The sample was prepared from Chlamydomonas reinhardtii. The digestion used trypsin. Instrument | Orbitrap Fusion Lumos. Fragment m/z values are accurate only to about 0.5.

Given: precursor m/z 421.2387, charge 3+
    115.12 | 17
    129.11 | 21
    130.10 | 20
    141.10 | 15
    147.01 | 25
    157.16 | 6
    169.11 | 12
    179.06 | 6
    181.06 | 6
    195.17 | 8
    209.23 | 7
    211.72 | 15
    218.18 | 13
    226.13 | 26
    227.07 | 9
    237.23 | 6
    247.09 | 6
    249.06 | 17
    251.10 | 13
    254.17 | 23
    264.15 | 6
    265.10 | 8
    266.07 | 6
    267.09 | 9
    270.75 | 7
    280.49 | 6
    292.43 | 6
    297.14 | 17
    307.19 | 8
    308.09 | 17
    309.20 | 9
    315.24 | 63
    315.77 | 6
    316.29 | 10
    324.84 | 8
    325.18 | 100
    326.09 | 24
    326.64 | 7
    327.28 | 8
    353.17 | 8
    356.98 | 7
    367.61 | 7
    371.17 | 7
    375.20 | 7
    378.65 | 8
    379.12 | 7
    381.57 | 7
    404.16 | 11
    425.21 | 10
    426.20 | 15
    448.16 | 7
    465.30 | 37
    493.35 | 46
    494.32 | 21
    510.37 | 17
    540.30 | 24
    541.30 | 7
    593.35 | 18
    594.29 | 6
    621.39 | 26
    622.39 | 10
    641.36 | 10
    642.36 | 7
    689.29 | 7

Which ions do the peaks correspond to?
y1+	147.01
y2+	218.18
y3+	315.24
y5+	540.30
y5++	270.75
y6+	641.36
b2+	254.17
b3+	325.18
b4++	211.72
b5+	493.35
b6+	621.39
y4-NH3+	426.20
b2-NH3+	237.23
b3-H2O+	307.19
a2+	226.13
a1+ or y1-H2O+	129.11
a3+ or y3-H2O+	297.14
b9-H2O++ or a5+	465.30
y5+ isotope	541.30
b6+ isotope	622.39

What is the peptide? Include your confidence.
* RPAPAQTPQPAK - 99%